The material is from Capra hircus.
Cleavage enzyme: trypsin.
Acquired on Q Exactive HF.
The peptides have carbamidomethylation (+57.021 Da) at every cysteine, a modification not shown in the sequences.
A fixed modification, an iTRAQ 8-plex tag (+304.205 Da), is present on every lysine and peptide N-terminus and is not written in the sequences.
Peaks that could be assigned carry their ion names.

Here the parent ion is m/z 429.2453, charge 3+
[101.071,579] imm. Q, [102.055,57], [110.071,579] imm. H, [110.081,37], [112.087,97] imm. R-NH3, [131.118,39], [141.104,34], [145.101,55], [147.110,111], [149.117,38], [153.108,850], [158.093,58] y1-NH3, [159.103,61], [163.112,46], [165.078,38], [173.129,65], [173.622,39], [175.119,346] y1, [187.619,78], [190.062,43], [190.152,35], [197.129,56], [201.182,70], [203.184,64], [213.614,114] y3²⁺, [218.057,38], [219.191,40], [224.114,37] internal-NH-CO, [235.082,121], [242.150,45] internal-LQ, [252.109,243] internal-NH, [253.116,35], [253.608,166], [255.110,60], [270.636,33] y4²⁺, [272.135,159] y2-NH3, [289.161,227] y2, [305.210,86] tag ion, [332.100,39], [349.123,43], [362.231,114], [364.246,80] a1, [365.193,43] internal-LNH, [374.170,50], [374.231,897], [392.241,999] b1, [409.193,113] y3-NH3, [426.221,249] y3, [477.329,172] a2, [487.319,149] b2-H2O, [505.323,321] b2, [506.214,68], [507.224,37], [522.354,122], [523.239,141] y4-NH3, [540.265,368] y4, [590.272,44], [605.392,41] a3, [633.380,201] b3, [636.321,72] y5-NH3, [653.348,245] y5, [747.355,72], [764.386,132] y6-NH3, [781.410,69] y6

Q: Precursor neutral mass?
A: 1284.714 Da, obtained as 3 × (m/z − 1.00728).

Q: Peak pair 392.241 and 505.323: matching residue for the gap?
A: The gap amounts to 113.082; the matching residue is leucine or isoleucine (L/I) at residue mass 113.084.

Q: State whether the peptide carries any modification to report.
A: Nope.

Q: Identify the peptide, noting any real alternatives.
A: SLQLNHNR
Confidence in the match: high

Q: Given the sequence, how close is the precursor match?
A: Since the calculated m/z is 429.2475, the error works out to -5.0 ppm.

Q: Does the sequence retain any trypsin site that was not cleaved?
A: No, none.

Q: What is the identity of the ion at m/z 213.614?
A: m/z 213.614: y3²⁺, the last 3 residues (HNR), charge 2+.